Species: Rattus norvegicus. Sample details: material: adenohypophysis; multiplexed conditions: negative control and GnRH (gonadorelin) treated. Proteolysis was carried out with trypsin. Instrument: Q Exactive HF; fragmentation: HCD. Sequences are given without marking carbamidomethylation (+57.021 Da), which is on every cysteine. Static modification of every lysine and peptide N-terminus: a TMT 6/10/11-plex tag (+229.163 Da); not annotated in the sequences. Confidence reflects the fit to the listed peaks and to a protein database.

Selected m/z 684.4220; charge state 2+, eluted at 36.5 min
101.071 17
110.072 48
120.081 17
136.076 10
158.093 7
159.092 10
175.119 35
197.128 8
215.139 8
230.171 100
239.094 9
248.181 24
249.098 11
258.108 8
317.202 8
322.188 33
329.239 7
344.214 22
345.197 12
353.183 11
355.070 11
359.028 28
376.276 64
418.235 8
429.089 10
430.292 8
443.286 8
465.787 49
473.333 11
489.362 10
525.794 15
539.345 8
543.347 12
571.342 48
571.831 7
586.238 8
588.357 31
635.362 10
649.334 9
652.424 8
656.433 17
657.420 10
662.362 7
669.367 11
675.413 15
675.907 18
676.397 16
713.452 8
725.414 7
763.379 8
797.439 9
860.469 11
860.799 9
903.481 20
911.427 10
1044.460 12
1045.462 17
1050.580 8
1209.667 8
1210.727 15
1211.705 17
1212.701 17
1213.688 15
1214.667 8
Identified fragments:
ion	m/z
immonium Y	136.076
intact tag	230.171
b1	317.202
y1	376.276
a3	473.333
y2	539.345
y3	652.424
prec-H2O(2+)	675.413
prec-NH3(2+)	675.907
Suggested sequence: SALTNIYK
Confidence in the match: 60%
Other contenders: SALQSYLK 10%
The fragments do not clearly separate these candidates.